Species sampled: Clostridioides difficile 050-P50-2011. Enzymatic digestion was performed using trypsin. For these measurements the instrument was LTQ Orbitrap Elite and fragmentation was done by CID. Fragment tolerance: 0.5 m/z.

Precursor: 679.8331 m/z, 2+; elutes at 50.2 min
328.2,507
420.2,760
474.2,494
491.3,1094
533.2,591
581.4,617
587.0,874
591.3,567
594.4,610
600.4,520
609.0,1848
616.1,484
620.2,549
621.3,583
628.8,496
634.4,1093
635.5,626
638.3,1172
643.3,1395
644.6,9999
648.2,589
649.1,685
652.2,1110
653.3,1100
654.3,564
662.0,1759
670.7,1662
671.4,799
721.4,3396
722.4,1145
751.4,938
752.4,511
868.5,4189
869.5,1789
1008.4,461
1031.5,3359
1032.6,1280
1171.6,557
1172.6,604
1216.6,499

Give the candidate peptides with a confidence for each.
AAGQYFSTLTDGK
Estimated probability: 0.99

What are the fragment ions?
* 328.2 = b4
* 420.2 = y4
* 474.2 = b5-NH3
* 491.3 = b5
* 533.2 = y5
* 609.0 = y11++
* 621.3 = b6-NH3
* 634.4 = y6
* 638.3 = b6
* 644.6 = y12++
* 670.7 = p-H2O++
* 721.4 = y7
* 722.4 = y7 isotope
* 868.5 = y8
* 869.5 = y8 isotope
* 1031.5 = y9
* 1032.6 = y9 isotope
* 1216.6 = y11

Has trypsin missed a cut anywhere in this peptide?
No missed sites.

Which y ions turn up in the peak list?
y4, y5, y6, y7, y8, y9, y11 and y12.

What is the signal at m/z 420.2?
Identity of m/z 420.2: y4 - the last 4 residues (TDGK), charge 1+.